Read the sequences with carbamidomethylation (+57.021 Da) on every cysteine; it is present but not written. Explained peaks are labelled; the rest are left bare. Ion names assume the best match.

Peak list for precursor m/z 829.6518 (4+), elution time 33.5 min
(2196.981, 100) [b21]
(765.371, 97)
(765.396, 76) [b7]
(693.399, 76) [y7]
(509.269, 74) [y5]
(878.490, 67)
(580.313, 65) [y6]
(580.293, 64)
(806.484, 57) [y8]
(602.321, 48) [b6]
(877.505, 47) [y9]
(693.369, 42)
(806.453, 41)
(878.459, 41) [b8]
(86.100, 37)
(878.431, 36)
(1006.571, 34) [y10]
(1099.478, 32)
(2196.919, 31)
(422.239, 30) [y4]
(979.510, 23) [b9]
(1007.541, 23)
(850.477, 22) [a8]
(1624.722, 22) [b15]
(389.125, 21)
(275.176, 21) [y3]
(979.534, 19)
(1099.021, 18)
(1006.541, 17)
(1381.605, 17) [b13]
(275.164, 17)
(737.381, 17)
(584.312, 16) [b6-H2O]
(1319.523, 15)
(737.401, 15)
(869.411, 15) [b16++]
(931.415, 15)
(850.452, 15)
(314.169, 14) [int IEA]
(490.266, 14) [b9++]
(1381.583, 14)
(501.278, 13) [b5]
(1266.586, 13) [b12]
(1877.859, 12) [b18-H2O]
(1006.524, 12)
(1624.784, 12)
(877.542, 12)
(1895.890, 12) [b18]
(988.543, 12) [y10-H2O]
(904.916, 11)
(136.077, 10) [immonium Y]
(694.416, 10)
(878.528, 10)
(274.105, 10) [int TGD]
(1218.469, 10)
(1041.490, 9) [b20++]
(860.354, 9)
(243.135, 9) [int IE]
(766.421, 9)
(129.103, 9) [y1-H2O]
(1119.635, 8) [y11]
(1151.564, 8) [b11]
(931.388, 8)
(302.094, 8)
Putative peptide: RVSSATYITGDDDKDLASADDIEALIASFGAK
Est. probability: 99%
Mods: none | Precursor mass error: -11.2 ppm | Intensity explained: 55% | Precursor neutral mass: 3314.578 Da | Residues the ladder does not order: R1-A5, G10-D11, K14-D15, A17-S18, A19-D20, G30-K32

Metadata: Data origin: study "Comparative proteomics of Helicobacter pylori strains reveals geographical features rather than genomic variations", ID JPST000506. Digestion: trypsin.